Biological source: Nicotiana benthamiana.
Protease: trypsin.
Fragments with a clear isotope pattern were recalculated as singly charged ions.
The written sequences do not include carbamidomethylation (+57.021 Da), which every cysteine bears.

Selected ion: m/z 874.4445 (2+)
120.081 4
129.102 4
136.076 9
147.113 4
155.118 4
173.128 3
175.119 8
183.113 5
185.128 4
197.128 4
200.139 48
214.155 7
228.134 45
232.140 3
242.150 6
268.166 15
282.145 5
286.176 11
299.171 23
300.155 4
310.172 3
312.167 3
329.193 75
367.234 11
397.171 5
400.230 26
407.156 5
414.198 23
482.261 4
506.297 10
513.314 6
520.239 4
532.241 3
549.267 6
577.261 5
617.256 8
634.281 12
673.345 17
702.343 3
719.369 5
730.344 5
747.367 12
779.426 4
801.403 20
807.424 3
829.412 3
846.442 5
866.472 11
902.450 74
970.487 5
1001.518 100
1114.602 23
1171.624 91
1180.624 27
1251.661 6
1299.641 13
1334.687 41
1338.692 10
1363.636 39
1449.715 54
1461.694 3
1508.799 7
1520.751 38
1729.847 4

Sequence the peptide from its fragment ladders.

Converting the precursor at m/z 874.4445 (2+) to neutral mass gives 1746.874 Da.

y ladder as read from the C-terminus, with water plus a proton (19.018) as the base:
y1 175.119: +156.101 = R
y2 232.140: +57.021 = G
y3 329.193: +97.053 = P
y4 400.230: +71.037 = A
y5 513.314: +113.084 = L/I
y6 673.345: +160.031 = C(+57.02)
y7 801.403: +128.058 = Q
y8 902.450: +101.047 = T
y9 1001.518: +99.068 = V
y10 1114.602: +113.084 = L/I
y11 1171.624: +57.022 = G
y12 1334.687: +163.063 = Y
y13 1449.715: +115.028 = D
y14 1520.751: +71.036 = A
The gap from the last y ion to the whole peptide (MH+) is 227.13, which corresponds to possibly A + R, or L/I + N, or Q + V (order not shown)

From a start of one proton (1.007), the b ions read from the N-terminal end:
b2 228.134: +227.127 = possibly A + R, or L/I + N, or Q + V (order not shown)
b3 299.171: +71.037 = A
b4 414.198: +115.027 = D
b5 577.261: +163.063 = Y
b6 634.281: +57.020 = G
b7 747.367: +113.086 = L/I
b8 846.442: +99.075 = V

These singly charged ions give only part of the sequence: [gap 227.127]ADYGLVTQCLAPGR. I and L are not distinguished.

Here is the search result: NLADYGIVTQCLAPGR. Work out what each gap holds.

The gap of 227.127 is NL, calculated 227.127.
Whole peptide: calculated 1746.872 Da, measured 1746.874.

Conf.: 99%
Ion assignments: {"136.076": "immonium Y", "175.119": "y1", "185.128": "internal-LA", "200.139": "a2", "228.134": "b2", "232.140": "y2", "282.145": "b3-17", "299.171": "b3", "300.155": "internal-LAD", "312.167": "y3-17", "329.193": "y3", "397.171": "b4-17", "400.230": "y4", "407.156": "internal-ADYG", "414.198": "b4", "513.314": "y5", "549.267": "a5", "577.261": "b5", "617.256": "b6-17", "634.281": "b6", "673.345": "y6", "719.369": "a7", "730.344": "b7-17", "747.367": "b7", "801.403": "y7", "829.412": "b8-17", "846.442": "b8", "902.450": "y8", "1001.518": "y9", "1114.602": "y10", "1171.624": "y11", "1334.687": "y12", "1449.715": "y13", "1520.751": "y14"}